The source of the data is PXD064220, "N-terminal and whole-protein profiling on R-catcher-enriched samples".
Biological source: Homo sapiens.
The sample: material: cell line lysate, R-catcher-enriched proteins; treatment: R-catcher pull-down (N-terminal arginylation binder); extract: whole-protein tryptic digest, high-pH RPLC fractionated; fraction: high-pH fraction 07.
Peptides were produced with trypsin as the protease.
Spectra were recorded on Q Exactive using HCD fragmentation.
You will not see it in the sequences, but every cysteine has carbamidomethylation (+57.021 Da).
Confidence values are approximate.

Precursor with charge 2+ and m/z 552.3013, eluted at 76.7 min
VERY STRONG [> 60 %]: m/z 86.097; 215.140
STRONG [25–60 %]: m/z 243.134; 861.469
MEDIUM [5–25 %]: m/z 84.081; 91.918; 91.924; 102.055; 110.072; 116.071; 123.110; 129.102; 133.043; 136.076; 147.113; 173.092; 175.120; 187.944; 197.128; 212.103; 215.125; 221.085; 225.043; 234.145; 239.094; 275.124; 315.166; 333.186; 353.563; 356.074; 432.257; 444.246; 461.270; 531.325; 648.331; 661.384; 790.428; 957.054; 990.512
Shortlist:
1) LEAESLNISK, very high, 99%
Formula: C47H82N12O18
Precursor mass error: +0.9 ppm
Bond coverage: 7 of 9
Taxon: Homo sapiens
Order not fixed by the main ion series: S5-L6, N7-I8
Fragment assignments: [(147.113, "y1 +K"), (234.145, "y2 +S"), (461.270, "y4 +NI"), (661.384, "y6 +SL"), (790.428, "y7 +E"), (861.469, "y8 +A"), (990.512, "y9 +E"), (243.134, "b2 +LE"), (129.102, "y1-H2O"), (444.246, "y4-NH3"), (215.140, "a2"), (315.166, "int. SLN"), (84.081, "K-NH3 immonium"), (86.097, "L/I immonium"), (102.055, "E immonium")]